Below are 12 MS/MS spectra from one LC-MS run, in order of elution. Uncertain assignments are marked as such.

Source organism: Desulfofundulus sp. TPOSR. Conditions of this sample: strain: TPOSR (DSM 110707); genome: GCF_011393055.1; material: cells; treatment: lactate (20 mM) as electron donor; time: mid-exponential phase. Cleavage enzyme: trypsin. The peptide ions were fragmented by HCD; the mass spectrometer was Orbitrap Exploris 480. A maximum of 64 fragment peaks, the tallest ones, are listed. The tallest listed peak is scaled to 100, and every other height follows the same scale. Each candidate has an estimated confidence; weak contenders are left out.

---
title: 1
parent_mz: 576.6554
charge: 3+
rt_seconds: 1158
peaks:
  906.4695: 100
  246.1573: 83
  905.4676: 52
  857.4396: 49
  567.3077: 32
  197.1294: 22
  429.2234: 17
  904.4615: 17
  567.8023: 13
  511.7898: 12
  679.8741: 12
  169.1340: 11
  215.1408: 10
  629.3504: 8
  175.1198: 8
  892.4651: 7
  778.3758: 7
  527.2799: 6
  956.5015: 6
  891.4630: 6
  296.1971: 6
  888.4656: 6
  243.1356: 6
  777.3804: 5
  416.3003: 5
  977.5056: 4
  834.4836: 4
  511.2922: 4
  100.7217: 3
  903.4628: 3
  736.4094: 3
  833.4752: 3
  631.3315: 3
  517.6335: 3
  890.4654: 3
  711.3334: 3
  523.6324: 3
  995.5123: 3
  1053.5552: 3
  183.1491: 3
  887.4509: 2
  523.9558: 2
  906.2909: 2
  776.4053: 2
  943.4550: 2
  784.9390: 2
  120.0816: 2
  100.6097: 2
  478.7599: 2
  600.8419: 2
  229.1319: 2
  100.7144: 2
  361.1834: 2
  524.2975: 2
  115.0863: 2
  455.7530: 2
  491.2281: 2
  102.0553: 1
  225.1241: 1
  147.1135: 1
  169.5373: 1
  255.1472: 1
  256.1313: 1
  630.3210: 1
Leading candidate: TGPLTGPSTDRLDIRK picked at isotope +1, 0.90
Labelled peaks: 147.1135 = y1 | 256.1313 = b3 | 416.3003 = y3 | 523.6324 = y14+++ | 527.2799 = b6 | 600.8419 = y10++ | 629.3504 = y11++ | 679.8741 = y12++ | 736.4094 = y13++ | 784.9390 = y14++

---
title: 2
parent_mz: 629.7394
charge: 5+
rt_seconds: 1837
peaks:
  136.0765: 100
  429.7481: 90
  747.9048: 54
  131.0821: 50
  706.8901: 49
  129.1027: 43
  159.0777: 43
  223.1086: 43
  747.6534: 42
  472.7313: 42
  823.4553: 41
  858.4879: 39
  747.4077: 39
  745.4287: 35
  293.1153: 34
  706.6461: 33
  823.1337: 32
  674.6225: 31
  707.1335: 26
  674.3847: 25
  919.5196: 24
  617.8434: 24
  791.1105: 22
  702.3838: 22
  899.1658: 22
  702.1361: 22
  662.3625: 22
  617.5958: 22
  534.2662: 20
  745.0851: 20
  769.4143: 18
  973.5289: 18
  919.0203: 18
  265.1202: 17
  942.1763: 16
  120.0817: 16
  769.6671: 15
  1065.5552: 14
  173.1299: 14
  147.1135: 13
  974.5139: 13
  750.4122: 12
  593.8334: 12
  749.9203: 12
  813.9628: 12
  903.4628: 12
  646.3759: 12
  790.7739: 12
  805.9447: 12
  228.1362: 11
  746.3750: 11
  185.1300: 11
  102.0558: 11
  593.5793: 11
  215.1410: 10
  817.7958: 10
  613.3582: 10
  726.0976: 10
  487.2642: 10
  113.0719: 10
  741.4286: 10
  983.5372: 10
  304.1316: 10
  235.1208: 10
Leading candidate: ASYEINPHGPNQPIKLEGLIDPVKGQW(ox)K, 0.40
Labelled peaks: 102.0558 = imm(E) | 129.1027 = y1-H2O | 131.0821 = a2 | 136.0765 = imm(Y) | 147.1135 = y1 | 159.0777 = b2 | 304.1316 = b3-H2O | 429.7481 = y7++ | 487.2642 = y8++ | 534.2662 = y4 | 662.3625 = y5 | 745.0851 = y20+++ | 749.9203 = y13++ | 790.7739 = y21+++ | 791.1105 = y21+++ isotope | 813.9628 = y14++ | 823.1337 = y22+++ | 858.4879 = y7 | 919.0203 = y16++ | 919.5196 = y16++ isotope | 973.5289 = y8

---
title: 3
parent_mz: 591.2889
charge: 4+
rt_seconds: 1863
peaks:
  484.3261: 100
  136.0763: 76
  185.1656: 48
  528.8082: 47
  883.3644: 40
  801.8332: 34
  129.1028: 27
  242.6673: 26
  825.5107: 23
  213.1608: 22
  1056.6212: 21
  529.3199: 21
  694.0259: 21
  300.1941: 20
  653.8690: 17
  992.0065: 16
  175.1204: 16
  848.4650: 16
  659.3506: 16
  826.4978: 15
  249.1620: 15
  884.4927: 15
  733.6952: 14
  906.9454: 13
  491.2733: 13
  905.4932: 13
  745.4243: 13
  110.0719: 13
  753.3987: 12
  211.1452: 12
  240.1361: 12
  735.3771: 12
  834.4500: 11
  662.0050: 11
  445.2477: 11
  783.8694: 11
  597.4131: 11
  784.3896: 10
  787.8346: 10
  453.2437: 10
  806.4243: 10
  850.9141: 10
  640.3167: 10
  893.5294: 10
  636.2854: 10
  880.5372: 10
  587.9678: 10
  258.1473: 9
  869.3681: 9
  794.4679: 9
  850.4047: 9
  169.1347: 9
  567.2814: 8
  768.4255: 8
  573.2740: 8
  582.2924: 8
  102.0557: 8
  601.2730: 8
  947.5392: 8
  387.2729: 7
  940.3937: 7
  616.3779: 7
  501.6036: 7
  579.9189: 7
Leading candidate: YGKDHPVGYPDTAYYLPVIR + a calcium ion in place of two protons (+37.947 Da) (site open), 0.40
Labelled peaks: 110.0719 = imm(H) | 136.0763 = imm(Y) | 175.1204 = y1 | 242.6673 = y4++ | 387.2729 = y3 | 484.3261 = y4 | 597.4131 = y5 | 601.2730 = b5 | 733.6952 = y19+++ | 801.8332 = b14++ | 883.3644 = b15++

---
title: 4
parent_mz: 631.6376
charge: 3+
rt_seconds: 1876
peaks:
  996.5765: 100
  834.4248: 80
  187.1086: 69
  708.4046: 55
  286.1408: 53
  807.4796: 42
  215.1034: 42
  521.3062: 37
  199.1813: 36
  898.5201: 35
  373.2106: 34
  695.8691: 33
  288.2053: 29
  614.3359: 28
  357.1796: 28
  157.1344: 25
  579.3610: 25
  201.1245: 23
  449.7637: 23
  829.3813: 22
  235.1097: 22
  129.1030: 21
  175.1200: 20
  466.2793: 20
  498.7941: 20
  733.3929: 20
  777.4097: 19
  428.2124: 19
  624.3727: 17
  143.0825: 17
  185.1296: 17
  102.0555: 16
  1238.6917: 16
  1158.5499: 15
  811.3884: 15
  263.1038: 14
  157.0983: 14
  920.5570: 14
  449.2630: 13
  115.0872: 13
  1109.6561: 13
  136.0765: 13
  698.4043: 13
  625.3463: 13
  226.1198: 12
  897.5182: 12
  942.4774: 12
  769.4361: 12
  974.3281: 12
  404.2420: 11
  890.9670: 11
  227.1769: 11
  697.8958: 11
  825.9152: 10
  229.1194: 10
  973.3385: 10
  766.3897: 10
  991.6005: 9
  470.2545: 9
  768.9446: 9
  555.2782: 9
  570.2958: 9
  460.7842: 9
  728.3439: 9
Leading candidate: DNT(-h2o)DSEEEALVEIYKR, 0.30; or DNTD(-h2o)SEEEALVEIYKR, 0.25; or D(-h2o)NTDSEEEALVEIYKR, 0.25
Labelled peaks, assuming the first: 102.0555 = imm(E) | 136.0765 = imm(Y) | 175.1200 = y1 | 404.2420 = y6++ | 460.7842 = y7++ | 466.2793 = y3 | 555.2782 = y14+++ | 579.3610 = y4 | 625.3463 = y10++ | 708.4046 = y5 | 733.3929 = y12++ | 807.4796 = y6 | 920.5570 = y7 | 973.3385 = b9 | 991.6005 = y8

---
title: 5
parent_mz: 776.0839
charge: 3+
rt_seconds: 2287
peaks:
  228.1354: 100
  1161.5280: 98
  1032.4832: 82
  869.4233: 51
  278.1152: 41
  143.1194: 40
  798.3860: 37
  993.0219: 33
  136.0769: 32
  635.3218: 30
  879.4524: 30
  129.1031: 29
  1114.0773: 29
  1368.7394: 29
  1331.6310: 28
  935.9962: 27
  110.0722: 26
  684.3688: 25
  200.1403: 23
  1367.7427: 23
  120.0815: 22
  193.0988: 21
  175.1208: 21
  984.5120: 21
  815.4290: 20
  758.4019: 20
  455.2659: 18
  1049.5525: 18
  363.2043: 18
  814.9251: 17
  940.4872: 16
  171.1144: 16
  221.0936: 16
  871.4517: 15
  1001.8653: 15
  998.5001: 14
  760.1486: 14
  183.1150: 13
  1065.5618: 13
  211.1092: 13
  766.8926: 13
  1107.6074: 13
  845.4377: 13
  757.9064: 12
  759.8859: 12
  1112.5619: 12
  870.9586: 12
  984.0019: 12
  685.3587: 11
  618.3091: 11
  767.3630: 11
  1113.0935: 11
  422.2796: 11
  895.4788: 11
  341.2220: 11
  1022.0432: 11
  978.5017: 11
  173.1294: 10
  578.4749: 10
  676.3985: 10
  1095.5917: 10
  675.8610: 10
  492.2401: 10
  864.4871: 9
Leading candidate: NIGGIIIIDFIDMQQEGHRR picked at isotope +1, 0.80
Labelled peaks: 110.0722 = imm(H) | 120.0815 = imm(F) | 175.1208 = y1 | 200.1403 = a2 | 211.1092 = b2-NH3 | 228.1354 = b2 | 341.2220 = int. IGGI | 455.2659 = b5 | 635.3218 = y10++ | 879.4524 = y14++ | 935.9962 = y15++ | 984.0019 = y16-NH3++ | 984.5120 = y16-NH3++ isotope | 1049.5525 = y18++

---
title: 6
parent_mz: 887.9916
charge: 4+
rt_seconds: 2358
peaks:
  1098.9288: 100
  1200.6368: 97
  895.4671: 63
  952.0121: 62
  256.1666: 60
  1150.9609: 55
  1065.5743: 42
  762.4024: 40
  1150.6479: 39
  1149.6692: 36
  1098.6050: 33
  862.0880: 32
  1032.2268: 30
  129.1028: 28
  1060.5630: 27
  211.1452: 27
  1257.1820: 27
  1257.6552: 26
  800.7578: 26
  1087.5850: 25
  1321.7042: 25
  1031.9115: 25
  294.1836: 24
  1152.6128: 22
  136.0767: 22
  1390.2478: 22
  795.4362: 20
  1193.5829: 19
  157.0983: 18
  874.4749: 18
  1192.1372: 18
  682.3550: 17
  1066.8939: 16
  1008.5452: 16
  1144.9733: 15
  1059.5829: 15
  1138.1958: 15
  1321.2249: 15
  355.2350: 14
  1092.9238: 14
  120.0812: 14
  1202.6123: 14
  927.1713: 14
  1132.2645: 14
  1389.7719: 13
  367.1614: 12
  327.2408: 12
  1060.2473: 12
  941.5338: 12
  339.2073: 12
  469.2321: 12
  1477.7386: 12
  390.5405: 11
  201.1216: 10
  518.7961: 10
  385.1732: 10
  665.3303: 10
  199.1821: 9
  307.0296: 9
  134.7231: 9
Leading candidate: unidentified

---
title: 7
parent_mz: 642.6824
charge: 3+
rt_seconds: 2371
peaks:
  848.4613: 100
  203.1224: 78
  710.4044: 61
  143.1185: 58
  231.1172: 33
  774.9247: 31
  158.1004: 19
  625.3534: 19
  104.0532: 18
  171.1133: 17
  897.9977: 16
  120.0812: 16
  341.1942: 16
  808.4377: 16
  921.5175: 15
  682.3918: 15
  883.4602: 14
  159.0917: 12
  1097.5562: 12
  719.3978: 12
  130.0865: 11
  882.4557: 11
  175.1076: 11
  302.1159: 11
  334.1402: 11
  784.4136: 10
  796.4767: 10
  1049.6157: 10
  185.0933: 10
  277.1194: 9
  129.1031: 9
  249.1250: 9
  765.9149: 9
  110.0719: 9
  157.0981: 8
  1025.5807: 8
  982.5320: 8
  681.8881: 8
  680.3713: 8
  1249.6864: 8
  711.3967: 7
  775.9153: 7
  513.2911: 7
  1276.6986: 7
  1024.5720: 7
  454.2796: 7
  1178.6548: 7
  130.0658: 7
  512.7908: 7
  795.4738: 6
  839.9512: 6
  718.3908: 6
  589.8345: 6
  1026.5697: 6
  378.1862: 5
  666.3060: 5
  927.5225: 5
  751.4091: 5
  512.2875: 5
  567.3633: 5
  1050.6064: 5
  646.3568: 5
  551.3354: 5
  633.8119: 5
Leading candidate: MVFSGLAE(me)RLQETFRK, 0.50; or MVFSGLAER(me)LQETFRK, 0.40
Labelled peaks, assuming the first: 104.0532 = imm(M) | 120.0812 = imm(F) | 129.1031 = y1-H2O | 130.0865 = y1-NH3 | 143.1185 = int. GL-CO | 171.1133 = int. GL | 203.1224 = a2 | 231.1172 = b2 | 249.1250 = int. TF | 378.1862 = b3 | 551.3354 = y4 | 646.3568 = y10++ | 680.3713 = y5 | 765.9149 = y13-H2O++ | 774.9247 = y13++ | 808.4377 = y6 | 839.9512 = y14-NH3++ | 848.4613 = y14++ | 897.9977 = y15++ | 921.5175 = y7

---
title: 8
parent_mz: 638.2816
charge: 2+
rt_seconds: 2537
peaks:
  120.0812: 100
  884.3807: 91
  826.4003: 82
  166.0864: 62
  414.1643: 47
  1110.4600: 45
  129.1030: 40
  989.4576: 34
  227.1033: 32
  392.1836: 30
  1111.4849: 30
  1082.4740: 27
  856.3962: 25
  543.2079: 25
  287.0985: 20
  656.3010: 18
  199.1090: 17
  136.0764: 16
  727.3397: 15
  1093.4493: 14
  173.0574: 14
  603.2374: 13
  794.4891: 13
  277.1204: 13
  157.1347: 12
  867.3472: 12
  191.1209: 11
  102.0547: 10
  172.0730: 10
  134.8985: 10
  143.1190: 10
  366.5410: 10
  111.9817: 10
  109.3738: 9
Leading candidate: DGNYGLIEPEF and a sodium ion in place of a proton (+21.982 Da), position not fixed by the fragments, 0.90
Labelled peaks: 102.0547 = imm(E) | 120.0812 = imm(F) | 136.0764 = imm(Y) | 166.0864 = y1 | 172.0730 = int. GN | 173.0574 = b2 | 199.1090 = int. PE-CO | 227.1033 = int. PE | 277.1204 = y2-H2O | 287.0985 = b3 | 392.1836 = y3 | 543.2079 = y4 | 603.2374 = b6-NH3 | 656.3010 = y5 | 826.4003 = y7 | 867.3472 = b8-NH3 | 884.3807 = b8 | 989.4576 = y8 | 1082.4740 = a10 | 1093.4493 = b10-NH3 | 1110.4600 = b10

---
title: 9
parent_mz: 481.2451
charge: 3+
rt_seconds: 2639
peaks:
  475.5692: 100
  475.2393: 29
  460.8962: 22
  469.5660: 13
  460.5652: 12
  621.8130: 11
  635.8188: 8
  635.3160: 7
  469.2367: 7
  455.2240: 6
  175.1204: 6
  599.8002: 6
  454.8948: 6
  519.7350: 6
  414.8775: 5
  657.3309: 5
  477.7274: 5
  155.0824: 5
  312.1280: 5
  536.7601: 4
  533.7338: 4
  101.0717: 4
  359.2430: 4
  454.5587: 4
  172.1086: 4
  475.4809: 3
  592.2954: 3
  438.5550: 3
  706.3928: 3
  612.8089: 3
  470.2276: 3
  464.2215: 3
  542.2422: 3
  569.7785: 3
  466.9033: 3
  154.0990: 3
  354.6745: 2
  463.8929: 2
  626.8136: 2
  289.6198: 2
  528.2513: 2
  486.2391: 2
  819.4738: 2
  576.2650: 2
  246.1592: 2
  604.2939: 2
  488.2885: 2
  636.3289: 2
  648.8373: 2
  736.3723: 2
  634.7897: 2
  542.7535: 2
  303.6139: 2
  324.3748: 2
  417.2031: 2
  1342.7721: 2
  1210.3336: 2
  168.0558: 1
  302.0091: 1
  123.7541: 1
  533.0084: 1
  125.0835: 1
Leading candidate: unassigned

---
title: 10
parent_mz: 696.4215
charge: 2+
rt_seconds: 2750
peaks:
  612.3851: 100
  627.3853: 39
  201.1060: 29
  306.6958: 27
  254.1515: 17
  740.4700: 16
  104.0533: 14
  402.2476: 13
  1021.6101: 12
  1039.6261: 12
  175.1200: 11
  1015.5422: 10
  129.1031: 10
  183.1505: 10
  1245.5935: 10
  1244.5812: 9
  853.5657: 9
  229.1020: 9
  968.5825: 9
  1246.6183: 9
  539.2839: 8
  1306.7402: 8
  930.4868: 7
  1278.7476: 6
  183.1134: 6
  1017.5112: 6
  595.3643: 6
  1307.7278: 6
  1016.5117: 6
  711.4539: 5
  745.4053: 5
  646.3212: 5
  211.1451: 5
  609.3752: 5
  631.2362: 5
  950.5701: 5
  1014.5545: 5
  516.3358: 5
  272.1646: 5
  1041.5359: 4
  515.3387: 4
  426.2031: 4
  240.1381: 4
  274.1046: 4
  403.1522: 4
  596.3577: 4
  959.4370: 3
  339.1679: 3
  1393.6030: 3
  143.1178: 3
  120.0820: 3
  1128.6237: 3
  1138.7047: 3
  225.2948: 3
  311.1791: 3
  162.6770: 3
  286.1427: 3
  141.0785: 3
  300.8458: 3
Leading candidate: ISAVAD(-h2o)LLPILER, 0.70; or IS(-h2o)AVADLLPILER, 0.15
Labelled peaks, assuming the first: 175.1200 = y1 | 183.1134 = b2-H2O | 254.1515 = b3-H2O | 272.1646 = b3 | 339.1679 = int. AVAD(-h2o) | 539.2839 = b6 | 596.3577 = y11++ | 609.3752 = y5-H2O | 627.3853 = y5 | 740.4700 = y6 | 950.5701 = y8 | 1021.6101 = y9 | 1278.7476 = y12

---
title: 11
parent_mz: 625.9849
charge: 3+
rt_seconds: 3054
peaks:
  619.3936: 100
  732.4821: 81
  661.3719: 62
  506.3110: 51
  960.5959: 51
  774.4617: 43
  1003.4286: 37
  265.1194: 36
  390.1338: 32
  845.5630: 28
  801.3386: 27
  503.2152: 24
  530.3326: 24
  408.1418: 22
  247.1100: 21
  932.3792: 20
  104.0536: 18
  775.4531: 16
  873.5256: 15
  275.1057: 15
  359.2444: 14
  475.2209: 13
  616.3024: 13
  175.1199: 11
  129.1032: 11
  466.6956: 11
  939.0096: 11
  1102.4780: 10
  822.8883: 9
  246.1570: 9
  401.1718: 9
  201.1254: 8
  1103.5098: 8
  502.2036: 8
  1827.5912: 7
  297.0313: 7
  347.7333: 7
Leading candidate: DERAEAEMAVLME(me)VIR, 0.85
Labelled peaks: 104.0536 = imm(M) | 175.1199 = y1 | 401.1718 = b3 | 466.6956 = b8++ | 502.2036 = b9++ | 530.3326 = y4 | 661.3719 = y5 | 774.4617 = y6 | 801.3386 = b7 | 873.5256 = y7 | 932.3792 = b8 | 1003.4286 = b9 | 1102.4780 = b10

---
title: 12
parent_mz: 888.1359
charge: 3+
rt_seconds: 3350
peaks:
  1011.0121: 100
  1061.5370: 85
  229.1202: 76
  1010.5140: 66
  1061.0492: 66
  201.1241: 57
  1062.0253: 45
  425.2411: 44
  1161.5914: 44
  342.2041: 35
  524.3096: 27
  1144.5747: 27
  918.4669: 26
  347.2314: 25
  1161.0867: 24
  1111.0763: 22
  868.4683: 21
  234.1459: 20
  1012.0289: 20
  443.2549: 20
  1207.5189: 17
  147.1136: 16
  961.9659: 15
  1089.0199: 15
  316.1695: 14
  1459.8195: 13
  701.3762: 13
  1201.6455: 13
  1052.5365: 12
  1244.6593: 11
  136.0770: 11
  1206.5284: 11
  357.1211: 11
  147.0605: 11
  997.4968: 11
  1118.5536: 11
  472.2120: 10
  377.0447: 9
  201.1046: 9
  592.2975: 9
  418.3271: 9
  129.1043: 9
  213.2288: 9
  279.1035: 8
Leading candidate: no reliable match